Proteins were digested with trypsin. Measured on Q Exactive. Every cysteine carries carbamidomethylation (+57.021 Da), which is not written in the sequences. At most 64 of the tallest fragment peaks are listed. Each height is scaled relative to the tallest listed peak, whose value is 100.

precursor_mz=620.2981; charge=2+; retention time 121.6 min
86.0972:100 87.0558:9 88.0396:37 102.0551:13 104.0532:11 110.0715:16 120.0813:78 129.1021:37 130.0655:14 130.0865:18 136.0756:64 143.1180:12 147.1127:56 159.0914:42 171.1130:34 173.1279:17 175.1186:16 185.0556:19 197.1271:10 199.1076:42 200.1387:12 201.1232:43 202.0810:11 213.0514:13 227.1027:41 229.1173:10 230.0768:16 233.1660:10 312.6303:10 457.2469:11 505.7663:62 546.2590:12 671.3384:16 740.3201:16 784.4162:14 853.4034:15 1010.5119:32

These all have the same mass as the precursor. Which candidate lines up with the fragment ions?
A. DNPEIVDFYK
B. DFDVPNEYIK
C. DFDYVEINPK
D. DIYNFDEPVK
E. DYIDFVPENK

DNPEIVDFYK (A).

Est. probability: 99%
Matched peaks: imm. L/I = 86.0972 | imm. N = 87.0558 | a1 = 88.0396 | imm. E = 102.0551 | imm. F = 120.0813 | y1-H2O = 129.1021 | y1-NH3 = 130.0865 | imm. Y = 136.0756 | y1 = 147.1127 | PE-CO internal = 199.1076 | a2 = 202.0810 | b2-NH3 = 213.0514 | PE internal = 227.1027 | b2 = 230.0768 | y3 = 457.2469 | y8^2 = 505.7663 | y5 = 671.3384 | y6 = 784.4162 | y8 = 1010.5119